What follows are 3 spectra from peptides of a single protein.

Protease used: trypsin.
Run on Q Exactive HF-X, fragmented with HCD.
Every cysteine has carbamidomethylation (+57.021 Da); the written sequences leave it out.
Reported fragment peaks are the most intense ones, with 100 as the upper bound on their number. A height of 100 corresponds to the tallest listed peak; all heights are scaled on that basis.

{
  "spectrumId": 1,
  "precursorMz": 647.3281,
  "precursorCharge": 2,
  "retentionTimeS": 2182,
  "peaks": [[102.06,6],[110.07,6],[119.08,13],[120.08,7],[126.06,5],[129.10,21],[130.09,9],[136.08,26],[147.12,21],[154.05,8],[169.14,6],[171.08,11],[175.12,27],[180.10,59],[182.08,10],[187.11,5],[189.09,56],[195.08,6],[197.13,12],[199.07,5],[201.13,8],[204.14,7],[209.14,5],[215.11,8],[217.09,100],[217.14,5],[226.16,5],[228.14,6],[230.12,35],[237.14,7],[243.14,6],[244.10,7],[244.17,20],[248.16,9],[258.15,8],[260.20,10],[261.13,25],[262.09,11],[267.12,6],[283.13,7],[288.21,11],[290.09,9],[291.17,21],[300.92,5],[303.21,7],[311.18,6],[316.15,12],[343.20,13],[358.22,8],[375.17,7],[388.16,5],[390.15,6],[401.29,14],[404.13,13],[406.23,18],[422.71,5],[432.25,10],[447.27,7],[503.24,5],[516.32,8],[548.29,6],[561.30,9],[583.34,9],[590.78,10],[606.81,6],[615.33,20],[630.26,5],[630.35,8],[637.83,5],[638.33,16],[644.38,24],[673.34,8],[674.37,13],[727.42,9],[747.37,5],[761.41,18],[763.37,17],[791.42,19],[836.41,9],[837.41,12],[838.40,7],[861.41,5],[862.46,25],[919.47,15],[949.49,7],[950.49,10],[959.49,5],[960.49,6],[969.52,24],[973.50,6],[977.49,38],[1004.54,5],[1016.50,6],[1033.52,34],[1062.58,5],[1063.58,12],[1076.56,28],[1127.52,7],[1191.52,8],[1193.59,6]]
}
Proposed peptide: IM[+15.9949]NQM[+15.9949]GADILR
Probability correct: 99%
Interpreted peaks:
175.12: y1
197.13: b2-CH4SO
261.13: b2
288.21: y2
311.18: b3-CH4SO
375.17: b3
401.29: y3
503.24: b4
516.32: y4
590.78: y10^2
615.33: prec-CH4SO^2
638.33: prec-H2O^2
644.38: y6
727.42: y7-CH4SO
791.42: y7
919.47: y8
969.52: y9-CH4SO
1016.50: y9-NH3
1033.52: y9
Likely co-fragmented peptide: SEVDTSIEEGVK, 2+, precursor 646.82. Ions: y1 147.12, b2 217.09, y3 303.21, b3 316.15, y4 432.25, y5 561.30, y7 761.41, y8 862.46, y9 977.49, y10 1076.56

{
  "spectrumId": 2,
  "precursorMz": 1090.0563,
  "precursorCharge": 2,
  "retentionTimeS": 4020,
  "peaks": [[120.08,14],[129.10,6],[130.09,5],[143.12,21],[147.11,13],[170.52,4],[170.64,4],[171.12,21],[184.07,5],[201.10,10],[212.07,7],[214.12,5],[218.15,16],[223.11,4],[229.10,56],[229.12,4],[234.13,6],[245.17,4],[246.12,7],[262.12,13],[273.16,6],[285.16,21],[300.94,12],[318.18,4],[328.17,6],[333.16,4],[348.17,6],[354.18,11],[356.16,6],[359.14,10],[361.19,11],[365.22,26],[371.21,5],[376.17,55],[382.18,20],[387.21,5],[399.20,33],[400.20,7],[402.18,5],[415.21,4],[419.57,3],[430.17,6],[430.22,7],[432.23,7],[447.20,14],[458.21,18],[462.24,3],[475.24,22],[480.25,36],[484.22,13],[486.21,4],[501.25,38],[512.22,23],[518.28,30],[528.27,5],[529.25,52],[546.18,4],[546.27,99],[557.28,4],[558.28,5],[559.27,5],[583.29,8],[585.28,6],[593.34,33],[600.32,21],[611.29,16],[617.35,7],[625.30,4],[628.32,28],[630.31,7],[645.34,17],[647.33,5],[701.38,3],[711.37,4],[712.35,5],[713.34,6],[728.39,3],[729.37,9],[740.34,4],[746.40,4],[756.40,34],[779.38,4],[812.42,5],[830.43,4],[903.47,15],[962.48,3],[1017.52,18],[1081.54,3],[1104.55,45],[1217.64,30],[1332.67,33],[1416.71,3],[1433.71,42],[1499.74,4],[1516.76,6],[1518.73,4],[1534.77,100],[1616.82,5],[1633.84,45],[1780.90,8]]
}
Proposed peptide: AVNNFVTTDLSNFYLDFAK
Probability correct: 99%
Interpreted peaks:
120.08: F immonium
129.10: y1-H2O
130.09: y1-NH3
143.12: a2
147.11: y1
171.12: b2
201.10: internal-NN-CO
214.12: internal-VN
218.15: y2
229.10: internal-NN
229.12: internal-DL
234.13: internal-NF-CO
262.12: internal-NF
285.16: b3
328.17: internal-VNN
361.19: internal-NFV
365.22: y3
371.21: a4
376.17: internal-NNF
382.18: b4-NH3
399.20: b4
462.24: y4-H2O
475.24: internal-VNNF
480.25: y4
512.22: internal-SNFY
518.28: a5
528.27: b5-H2O
529.25: b5-NH3
546.27: b5
593.34: y5
600.32: y10-H2O^2
617.35: a6
628.32: b6-NH3
645.34: b6
728.39: b7-H2O
729.37: b7-NH3
746.40: b7
756.40: y6
903.47: y7
962.48: b9
1017.52: y8
1081.54: prec-NH3^2
1104.55: y9
1217.64: y10
1332.67: y11
1433.71: y12
1516.76: y13-H2O
1534.77: y13
1616.82: y14-NH3
1633.84: y14
1780.90: y15

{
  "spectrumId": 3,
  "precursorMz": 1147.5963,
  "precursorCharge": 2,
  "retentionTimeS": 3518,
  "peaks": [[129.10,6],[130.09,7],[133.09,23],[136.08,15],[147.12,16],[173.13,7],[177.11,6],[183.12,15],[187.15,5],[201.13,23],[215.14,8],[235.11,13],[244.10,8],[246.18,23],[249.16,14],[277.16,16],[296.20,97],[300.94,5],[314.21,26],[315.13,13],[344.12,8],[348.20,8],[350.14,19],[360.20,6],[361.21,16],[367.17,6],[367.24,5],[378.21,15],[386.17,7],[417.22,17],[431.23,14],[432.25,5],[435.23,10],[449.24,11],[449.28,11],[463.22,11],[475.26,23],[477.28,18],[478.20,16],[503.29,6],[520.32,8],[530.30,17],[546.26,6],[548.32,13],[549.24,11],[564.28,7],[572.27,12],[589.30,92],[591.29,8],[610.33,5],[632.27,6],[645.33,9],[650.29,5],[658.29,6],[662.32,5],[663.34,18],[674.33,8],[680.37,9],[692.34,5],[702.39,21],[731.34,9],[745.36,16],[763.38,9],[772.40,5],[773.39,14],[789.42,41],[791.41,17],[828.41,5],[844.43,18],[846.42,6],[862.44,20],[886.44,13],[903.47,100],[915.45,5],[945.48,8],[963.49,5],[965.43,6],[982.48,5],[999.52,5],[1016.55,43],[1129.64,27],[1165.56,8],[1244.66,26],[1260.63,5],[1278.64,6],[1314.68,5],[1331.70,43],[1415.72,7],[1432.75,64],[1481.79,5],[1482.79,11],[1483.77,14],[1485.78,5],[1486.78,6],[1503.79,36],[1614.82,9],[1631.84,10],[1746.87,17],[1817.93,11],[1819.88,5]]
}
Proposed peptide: VTIYADQATSDLINSINNDVK
Probability correct: 99%
Interpreted peaks:
129.10: y1-H2O
130.09: y1-NH3
136.08: Y immonium
147.12: y1
173.13: a2
183.12: b2-H2O
187.15: internal-TI-CO
201.13: b2
215.14: internal-TI
235.11: internal-YA
244.10: internal-DQ
246.18: y2
249.16: internal-IY-CO
277.16: internal-IY
296.20: b3-H2O
314.21: b3
315.13: internal-ADQ
344.12: internal-NND
348.20: internal-IYA
350.14: internal-YAD
360.20: internal-TIY-H2O
361.21: y3
378.21: internal-TIY
386.17: internal-ADQA
449.28: a4
463.22: internal-IYAD
475.26: y4
477.28: b4
478.20: internal-YADQ
520.32: a5
530.30: b5-H2O
548.32: b5
572.27: y5-NH3
589.30: y5
645.33: b6-H2O
663.34: b6
702.39: y6
772.40: y7-NH3
773.39: b7-H2O
789.42: y7
791.41: b7
844.43: b8-H2O
862.44: b8
886.44: y8-NH3
903.47: y8
945.48: b9-H2O
963.49: b9
982.48: y18-NH3^2
999.52: y9-NH3
1016.55: y9
1129.64: y10
1165.56: b11
1244.66: y11
1260.63: b12-H2O
1278.64: b12
1314.68: y12-NH3
1331.70: y12
1415.72: y13-NH3
1432.75: y13
1485.78: y14-H2O
1486.78: y14-H2O M+1
1503.79: y14
1614.82: y15-NH3
1631.84: y15
1746.87: y16

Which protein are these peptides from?
Isoleucine--tRNA ligase (ileS, A0A1D2JR27, Brochothrix thermosphacta).

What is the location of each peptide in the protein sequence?
IMNQMGADILR (607-617), AVNNFVTTDLSNFYLDFAK (705-723), VTIYADQATSDLINSINNDVK (829-849).

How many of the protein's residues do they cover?
Coverage: 51 of 926 residues, 6%.